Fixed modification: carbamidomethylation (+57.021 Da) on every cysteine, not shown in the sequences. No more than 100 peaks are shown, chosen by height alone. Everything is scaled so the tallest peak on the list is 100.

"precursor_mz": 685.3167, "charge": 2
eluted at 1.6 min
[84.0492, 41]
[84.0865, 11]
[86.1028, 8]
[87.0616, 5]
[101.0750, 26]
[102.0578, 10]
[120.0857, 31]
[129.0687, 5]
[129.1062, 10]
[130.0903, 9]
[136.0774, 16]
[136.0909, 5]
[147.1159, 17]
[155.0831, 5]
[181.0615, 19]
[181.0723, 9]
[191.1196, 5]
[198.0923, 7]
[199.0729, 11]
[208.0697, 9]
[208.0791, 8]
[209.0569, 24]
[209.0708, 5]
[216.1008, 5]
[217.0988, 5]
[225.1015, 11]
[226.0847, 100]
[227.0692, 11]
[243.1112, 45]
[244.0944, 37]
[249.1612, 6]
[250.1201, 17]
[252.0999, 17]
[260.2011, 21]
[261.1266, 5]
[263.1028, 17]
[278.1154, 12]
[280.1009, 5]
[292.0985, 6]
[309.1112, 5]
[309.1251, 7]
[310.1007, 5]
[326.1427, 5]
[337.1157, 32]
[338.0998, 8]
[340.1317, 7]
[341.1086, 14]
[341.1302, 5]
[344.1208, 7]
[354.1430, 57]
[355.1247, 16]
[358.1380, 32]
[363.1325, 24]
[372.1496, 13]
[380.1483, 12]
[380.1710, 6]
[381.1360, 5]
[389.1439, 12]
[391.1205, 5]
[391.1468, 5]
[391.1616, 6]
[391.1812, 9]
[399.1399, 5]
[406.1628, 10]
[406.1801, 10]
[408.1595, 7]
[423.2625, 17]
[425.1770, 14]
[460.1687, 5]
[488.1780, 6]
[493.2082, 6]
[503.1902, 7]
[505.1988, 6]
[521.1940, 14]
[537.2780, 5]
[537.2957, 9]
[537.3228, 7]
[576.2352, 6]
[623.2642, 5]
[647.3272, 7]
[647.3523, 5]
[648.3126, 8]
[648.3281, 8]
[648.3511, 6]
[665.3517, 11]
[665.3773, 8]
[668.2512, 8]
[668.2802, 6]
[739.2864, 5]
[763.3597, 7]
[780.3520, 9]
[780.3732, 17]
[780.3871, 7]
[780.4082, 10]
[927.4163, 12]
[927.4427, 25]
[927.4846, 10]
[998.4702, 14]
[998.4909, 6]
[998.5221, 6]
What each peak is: b2-18 226.0847 | b3-18 354.1430 | b2 244.0944 | int DQN 358.1380 | y7 927.4427 | y2 260.2011 | y1 147.1159 | y3 423.2625 | Y immonium 136.0774 | b3-17 355.1247 | b4-18 425.1770 | int DQNY 521.1940 | b3 372.1496 | y5 665.3517 | b2-17 227.0692 | a1 102.0578 | y1-17 130.0903 | y4 537.2957 | y5-17 648.3281 | y6 780.3871 | y6-17 763.3597 | y8 998.4909 | int FDQ 391.1616 | int FDQN 505.1988 | a2 216.1008
Peptide matches:
1) ENQAFDQNYLK (99%)
Mods: none
Elemental formula: C60H88N16O21
Monoisotopic mass: 1368.6310 Da
Mass error: -8.9 ppm
Share of listed intensity explained: 38%
Protein match: Leucine--tRNA ligase (leuS, P56457)
Protein positions: 506-516
Organism: Helicobacter pylori

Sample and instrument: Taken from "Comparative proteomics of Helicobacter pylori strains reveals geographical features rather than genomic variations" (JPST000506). The sample: organism: Helicobacter pylori. The protein sample was treated with trypsin for digestion.